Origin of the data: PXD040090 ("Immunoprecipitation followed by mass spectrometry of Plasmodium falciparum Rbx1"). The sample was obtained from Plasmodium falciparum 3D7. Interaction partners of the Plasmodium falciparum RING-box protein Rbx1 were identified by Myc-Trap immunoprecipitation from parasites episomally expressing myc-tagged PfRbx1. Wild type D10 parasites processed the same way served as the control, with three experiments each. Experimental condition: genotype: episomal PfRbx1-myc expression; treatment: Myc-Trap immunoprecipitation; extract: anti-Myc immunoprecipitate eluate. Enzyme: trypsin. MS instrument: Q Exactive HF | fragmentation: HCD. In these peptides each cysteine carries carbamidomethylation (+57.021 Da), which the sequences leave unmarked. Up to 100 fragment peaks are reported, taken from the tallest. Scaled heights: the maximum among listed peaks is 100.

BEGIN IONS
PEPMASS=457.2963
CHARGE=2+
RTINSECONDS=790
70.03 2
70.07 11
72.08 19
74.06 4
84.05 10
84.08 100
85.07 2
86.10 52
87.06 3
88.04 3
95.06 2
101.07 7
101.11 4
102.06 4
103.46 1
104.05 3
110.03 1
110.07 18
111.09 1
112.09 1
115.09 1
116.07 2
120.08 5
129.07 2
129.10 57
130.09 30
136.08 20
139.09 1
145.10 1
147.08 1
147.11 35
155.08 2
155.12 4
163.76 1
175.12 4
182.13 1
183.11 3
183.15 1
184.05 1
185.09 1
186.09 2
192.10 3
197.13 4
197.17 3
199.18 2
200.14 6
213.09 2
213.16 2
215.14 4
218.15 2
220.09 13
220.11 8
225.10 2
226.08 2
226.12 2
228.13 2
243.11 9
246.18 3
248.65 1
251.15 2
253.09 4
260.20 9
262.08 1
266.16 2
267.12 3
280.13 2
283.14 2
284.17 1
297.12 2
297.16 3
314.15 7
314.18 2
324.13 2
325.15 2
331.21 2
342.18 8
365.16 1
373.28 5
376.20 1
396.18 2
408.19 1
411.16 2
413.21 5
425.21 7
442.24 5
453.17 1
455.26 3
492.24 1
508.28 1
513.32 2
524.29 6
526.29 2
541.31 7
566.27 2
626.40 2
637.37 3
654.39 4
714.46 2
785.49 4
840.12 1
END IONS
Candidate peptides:
- KANQVLLK (0.99)
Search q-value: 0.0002 | Neutral mass: 912.578 Da | Order not shown by the fragments: none
Fragment matches:
* 147.11 = y1
* 260.20 = y2
* 373.28 = y3
* 714.46 = y6
* 785.49 = y7
* 200.14 = b2
* 314.18 = b3
* 442.24 = b4
* 541.31 = b5
* 654.39 = b6
* 129.10 = y1-H2O
* 130.09 = y1-NH3
* 182.13 = b2-H2O
* 183.11 = b2-NH3
* 297.16 = b3-NH3
* 425.21 = b4-NH3
* 524.29 = b5-NH3
* 637.37 = b6-NH3
* 101.11 = a1
* 513.32 = a5
* 626.40 = a6
* 314.15 = ANQ internal
* 342.18 = NQV internal
* 413.21 = ANQV internal
* 455.26 = NQVL internal
* 72.08 = Imm-V
* 84.05 = Imm-Q-NH3
* 84.08 = Imm-K-NH3
* 86.10 = Imm-L/I
* 87.06 = Imm-N
* 101.07 = Imm-Q